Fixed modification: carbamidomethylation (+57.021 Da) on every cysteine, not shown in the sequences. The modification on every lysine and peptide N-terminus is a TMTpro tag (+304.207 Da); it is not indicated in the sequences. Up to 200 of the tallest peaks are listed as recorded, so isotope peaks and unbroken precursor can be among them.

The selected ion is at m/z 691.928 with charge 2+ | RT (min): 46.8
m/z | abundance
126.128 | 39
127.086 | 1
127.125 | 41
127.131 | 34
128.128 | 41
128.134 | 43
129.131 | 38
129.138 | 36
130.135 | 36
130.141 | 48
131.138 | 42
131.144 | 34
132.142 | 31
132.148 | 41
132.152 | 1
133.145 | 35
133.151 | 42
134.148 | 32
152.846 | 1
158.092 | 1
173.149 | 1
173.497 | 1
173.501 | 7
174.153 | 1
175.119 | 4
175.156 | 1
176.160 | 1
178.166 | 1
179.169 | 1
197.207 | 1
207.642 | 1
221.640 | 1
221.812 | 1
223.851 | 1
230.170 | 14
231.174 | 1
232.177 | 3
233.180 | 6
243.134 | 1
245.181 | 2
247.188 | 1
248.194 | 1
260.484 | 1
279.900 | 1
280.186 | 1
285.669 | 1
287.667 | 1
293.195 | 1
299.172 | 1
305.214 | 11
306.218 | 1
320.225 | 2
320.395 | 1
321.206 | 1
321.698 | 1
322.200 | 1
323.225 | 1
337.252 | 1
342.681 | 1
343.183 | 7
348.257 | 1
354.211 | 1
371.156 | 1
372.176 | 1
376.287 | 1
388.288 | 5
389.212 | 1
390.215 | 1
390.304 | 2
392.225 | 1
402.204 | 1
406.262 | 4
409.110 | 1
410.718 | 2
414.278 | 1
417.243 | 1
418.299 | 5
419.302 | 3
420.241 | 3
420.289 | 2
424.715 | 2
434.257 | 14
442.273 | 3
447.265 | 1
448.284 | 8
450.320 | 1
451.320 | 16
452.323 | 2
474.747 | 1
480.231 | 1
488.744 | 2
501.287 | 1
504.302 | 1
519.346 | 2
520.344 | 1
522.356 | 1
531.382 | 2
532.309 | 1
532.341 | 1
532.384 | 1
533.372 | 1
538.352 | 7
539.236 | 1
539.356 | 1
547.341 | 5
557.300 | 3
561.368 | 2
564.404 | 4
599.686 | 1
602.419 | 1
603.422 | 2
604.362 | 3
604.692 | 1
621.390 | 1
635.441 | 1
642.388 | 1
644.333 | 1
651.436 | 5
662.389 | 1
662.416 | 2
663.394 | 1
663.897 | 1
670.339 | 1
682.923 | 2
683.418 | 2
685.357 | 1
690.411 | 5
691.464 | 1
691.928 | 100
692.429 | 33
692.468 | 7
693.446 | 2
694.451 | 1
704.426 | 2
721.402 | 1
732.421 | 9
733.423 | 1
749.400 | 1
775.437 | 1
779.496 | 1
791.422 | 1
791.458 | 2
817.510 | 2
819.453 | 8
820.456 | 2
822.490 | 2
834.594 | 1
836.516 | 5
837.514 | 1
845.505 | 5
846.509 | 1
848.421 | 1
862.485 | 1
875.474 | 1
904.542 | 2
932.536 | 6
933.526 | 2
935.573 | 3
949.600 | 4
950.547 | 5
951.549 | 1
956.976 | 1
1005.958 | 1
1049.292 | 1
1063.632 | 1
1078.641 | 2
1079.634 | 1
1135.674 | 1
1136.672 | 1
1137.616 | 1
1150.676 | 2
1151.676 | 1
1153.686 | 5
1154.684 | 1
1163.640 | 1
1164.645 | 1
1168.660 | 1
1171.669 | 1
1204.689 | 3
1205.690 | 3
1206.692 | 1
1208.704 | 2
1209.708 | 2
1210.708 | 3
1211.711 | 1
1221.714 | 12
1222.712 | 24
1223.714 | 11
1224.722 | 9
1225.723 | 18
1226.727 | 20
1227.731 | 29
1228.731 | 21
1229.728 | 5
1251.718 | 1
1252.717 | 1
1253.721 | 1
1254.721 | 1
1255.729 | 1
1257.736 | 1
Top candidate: ELGQLSK
Confidence: confident, 98%
Next best: -
Chemical formula: C49[13C]14H109N11[15N]4O18
Theoretical neutral mass: 1381.8426 Da
Matched intensity: 69%
Bond coverage: 6 of 6
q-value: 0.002
Measured neutral mass: 1381.841 Da
Order not fixed by the main ion series: none
Fragment annotation:
691.928 p++
130.141 reporter
128.134 reporter
131.138 reporter
133.151 reporter
128.128 reporter
132.148 reporter
127.125 reporter
126.128 reporter
129.131 reporter
130.135 reporter
129.138 reporter
133.145 reporter
131.144 reporter
127.131 reporter
692.429 p++ iso1
134.148 reporter
132.142 reporter
451.320 y1
434.257 b1
305.214 tag ion
732.421 b4
538.352 y2
932.536 b6
836.516 y5
651.436 y3
547.341 b2
845.505 b5
406.262 a1
949.600 y6
604.362 b3
683.418 p-NH3++
704.426 a4
519.346 a2
682.923 p-H2O++
817.510 a5
452.323 y1 iso1
904.542 a6
779.496 y4
733.423 b4 iso1
539.356 y2 iso1
846.509 b5 iso1
306.218 tag ion iso1
132.152 reporter
837.514 y5 iso1
299.172 internal-LGQ
520.344 y2-H2O

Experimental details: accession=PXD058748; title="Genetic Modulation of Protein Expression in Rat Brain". The sample is from Rattus norvegicus. The protease here was trypsin. Acquisition: HCD on Orbitrap Fusion.